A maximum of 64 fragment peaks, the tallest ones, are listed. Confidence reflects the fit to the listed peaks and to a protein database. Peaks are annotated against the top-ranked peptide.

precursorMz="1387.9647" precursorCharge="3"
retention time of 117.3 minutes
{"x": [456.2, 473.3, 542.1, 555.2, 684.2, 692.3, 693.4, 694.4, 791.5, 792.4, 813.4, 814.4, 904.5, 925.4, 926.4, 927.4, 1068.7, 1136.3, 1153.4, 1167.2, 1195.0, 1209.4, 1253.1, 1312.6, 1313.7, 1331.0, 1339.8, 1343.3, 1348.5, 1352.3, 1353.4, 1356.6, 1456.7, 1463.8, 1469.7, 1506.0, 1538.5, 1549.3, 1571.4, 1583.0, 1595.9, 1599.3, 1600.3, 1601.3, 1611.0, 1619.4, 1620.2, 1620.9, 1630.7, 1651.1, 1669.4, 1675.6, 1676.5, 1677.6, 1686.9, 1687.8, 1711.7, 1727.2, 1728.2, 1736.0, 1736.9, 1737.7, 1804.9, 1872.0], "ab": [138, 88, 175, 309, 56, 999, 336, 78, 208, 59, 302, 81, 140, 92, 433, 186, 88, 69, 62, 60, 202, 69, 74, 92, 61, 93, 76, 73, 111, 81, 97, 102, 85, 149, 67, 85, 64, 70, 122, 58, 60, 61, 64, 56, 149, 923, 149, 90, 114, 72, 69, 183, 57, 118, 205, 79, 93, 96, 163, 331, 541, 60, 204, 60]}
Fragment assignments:
mz,ion
692.3,y6
926.4,b5
693.4,y6 13C
1736.0,b28++
555.2,b2
813.4,b4
791.5,y7
927.4,b5 13C
1675.6,y30++
904.5,y8
456.2,b1
1620.9,b26-H2O++
1506.0,y27++
814.4,b4 13C
792.4,y7 13C
684.2,b3
Candidates, best first:
1. [TMTpro]-C[Trioxidation]VEELPEWNFDGSSTLQSEGSNSDMYLVPAAMFR, low, 40%
2. another sequence or form, low, 60%
Precursor neutral mass: 4160.872 Da

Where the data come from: This sample is of Homo sapiens origin. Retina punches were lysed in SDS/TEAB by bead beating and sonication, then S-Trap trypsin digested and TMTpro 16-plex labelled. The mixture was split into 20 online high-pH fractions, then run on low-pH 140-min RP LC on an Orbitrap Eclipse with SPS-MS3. The sample: material: retina (macular punch inferior to fovea); mixed in multiplex: post-mortem interval 12 h and 18 h, 7 donors; fraction: high pH fraction 25% acetonitrile. The peptides come from proteins digested with trypsin. Recorded with CID fragmentation (instrument: Orbitrap Eclipse). Fragments were measured at unit resolution, so match them within 0.5 m/z.